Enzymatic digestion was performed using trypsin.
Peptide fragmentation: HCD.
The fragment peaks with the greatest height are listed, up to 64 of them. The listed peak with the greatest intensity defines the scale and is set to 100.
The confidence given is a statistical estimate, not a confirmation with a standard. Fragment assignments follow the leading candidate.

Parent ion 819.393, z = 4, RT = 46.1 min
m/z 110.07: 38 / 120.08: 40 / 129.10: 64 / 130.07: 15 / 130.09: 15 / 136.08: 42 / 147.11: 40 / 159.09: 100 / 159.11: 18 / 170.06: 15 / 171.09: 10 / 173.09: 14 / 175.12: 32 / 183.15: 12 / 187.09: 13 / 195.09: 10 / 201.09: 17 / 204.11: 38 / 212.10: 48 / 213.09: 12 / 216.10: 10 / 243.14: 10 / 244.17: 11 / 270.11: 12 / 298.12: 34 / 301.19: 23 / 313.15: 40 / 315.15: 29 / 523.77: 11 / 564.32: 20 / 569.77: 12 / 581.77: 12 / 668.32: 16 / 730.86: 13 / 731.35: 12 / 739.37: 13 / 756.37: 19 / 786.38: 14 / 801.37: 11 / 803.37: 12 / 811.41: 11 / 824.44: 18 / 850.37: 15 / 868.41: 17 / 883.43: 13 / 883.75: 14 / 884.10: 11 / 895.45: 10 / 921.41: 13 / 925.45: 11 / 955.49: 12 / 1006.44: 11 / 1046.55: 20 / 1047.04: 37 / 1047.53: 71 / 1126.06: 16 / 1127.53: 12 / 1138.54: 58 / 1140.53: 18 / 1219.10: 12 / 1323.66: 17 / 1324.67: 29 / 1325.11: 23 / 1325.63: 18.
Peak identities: 175.12 (y1 +R), 668.32 (y6), 739.37 (y7 +A), 1138.54 (y12), 569.77 (y12++), 1323.66 (y14 +GK), 730.86 (y15++ +H), 868.41 (y17++ +FQ), 1047.04 (y20++ +PFL), 1126.06 (y22++ +GT), 1324.67 (y26++), 883.43 (y26+++), 315.15 (b2 +WQ), 786.38 (y16-NH3++), 298.12 (b2-NH3), 1006.44 (b9-H2O), 216.10 (int(GAS)), 270.11 (int(PDG)), 313.15 (int(PNT)), 110.07 (immonium H), 120.08 (immonium F), 159.09 (immonium W), 1047.53 (y20++ isotope)
Peptide: WQPNTPDGQGTPFLFQHGKPGASSAGGTFMR - probable
Modified residues: none | Calculated mass: 3273.5414 Da | Backbone bonds with an ion: 11 of 30 | Observed mass: 3273.543 Da | Stretches of unproven order: W1-Q2, P3-T5, P6-Q9, G10-T11, P12-L14, F15-Q16, G18-K19, P20-S24, G26-M30